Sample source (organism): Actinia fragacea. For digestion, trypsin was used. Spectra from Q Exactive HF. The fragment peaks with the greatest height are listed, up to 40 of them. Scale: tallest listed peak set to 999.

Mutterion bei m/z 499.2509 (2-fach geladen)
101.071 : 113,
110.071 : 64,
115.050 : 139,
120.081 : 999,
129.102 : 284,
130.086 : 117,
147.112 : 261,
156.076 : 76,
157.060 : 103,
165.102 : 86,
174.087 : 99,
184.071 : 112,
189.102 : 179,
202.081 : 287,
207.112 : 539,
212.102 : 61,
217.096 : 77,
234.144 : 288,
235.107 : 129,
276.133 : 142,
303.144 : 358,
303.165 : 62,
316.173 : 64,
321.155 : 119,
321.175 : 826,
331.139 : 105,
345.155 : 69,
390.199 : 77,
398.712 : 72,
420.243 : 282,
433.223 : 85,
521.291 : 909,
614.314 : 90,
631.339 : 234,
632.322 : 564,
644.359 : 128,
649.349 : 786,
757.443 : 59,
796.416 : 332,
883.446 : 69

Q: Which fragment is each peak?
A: 147.112 = y1 +K | 234.144 = y2 +S | 321.175 = y3 +S | 420.243 = y4 +V | 521.291 = y5 +T | 649.349 = y6 +Q | 796.416 = y7 +F | 398.712 = y7²⁺ | 883.446 = y8 +S | 115.050 = b2 +GG | 202.081 = b3 +S | 129.102 = y1-H2O | 130.086 = y1-NH3 | 303.165 = y3-H2O | 631.339 = y6-H2O | 632.322 = y6-NH3 | 316.173 = y6-H2O²⁺ | 390.199 = y7-NH3²⁺ | 433.223 = y8-H2O²⁺ | 184.071 = b3-H2O | 331.139 = b4-H2O | 174.087 = a3 | 207.112 = SF-CO internal | 217.096 = SF-H2O internal | 235.107 = SF internal | 276.133 = FQ internal | 101.071 = imm Q | 120.081 = imm F

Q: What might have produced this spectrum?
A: GGSFQTVSSK
Confidence: very strong, 99%